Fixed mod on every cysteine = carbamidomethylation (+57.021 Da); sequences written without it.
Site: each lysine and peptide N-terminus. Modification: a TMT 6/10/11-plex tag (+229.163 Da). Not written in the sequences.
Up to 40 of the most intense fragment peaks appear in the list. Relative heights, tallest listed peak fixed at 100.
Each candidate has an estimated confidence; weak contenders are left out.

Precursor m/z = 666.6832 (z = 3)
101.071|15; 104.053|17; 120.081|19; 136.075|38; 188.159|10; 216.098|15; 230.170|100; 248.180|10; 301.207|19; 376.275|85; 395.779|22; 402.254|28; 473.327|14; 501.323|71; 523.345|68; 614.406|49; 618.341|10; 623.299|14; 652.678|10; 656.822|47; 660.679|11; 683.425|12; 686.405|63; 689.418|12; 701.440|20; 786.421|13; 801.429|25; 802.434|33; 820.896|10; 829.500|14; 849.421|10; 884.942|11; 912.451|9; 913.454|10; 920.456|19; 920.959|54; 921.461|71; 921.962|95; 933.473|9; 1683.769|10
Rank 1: ATVLSQGGTMDYFK, carrying a sodium ion in place of a proton (+21.982 Da) at an undetermined site - 90%
Ions assigned:
  230.170 tag ion
  376.275 y1
  501.323 b3
  523.345 y2
  686.405 y3
  614.406 b4
  136.075 imm. Y
  402.254 b2
  701.440 b5
  301.207 b1
  120.081 imm. F
  104.053 imm. M
  216.098 internal SQ
  101.071 imm. Q
  473.327 a3
  829.500 b6
  683.425 b5-H2O
  660.679 precursor-H2O+++
  849.421 y13++

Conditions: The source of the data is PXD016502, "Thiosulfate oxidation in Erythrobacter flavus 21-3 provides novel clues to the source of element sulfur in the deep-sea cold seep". The sample under study is from Qipengyuania flava. Enzyme used for proteolysis: trypsin. Mass spectrometer Q Exactive Plus, fragmentation HCD.